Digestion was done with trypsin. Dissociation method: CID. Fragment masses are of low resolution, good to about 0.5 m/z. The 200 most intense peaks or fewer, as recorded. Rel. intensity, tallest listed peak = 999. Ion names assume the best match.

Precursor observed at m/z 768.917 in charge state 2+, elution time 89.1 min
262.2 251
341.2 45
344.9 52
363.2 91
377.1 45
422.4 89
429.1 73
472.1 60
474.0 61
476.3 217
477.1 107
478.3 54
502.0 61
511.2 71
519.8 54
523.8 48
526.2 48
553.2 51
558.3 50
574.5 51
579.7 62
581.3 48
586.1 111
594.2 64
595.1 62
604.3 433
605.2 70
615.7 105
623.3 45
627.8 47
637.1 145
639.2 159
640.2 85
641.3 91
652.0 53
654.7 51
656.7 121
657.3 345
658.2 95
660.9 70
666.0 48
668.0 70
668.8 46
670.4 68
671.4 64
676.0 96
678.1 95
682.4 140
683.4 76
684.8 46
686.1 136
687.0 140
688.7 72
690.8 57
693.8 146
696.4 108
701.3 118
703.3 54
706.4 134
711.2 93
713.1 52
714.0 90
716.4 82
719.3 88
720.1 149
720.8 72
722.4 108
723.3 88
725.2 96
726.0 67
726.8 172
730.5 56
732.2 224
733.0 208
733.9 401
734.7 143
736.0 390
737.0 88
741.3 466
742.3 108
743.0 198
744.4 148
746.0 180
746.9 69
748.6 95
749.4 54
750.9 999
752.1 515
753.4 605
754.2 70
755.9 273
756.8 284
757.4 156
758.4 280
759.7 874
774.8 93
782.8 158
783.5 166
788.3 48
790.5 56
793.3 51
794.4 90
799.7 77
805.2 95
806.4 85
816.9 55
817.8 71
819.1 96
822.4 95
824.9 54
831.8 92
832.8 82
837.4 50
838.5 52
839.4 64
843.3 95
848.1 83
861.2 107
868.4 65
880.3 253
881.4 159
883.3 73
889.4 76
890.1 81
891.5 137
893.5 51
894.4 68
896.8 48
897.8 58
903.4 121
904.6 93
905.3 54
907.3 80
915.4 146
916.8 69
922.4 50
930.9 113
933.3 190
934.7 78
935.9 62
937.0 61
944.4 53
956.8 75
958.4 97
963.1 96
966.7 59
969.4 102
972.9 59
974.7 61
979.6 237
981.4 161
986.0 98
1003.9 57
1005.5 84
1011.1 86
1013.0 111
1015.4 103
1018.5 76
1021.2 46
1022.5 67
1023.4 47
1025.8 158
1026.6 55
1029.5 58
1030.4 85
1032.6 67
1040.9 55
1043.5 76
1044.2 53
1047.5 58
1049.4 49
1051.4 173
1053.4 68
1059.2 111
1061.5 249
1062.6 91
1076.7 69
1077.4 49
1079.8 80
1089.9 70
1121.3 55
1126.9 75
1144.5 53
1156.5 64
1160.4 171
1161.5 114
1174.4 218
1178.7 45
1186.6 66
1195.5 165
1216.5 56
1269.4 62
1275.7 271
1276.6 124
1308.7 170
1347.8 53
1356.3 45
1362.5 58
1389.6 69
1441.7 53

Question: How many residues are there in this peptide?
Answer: Its length is 13 residues.

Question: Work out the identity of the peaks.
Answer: y2 (262.2); y3 (363.2); y4 (476.3); y5 (604.3); y7 (880.3); y8 (979.6); y10 (1195.5); y11 (1308.7); b4 (429.1); b5 (558.3); b6 (657.3); b8 (933.3); b9 (1061.5); b11 (1275.7); b8-H2O (915.4); b9-H2O (1043.5); b10-H2O (1156.5); p-H2O++ (759.7); y5 13C (605.2); b6 13C (658.2); y7 13C (881.4); b9 13C (1062.6); b11 13C (1276.6)

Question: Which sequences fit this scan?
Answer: IDLSEVLYQITSR (confidence 0.99)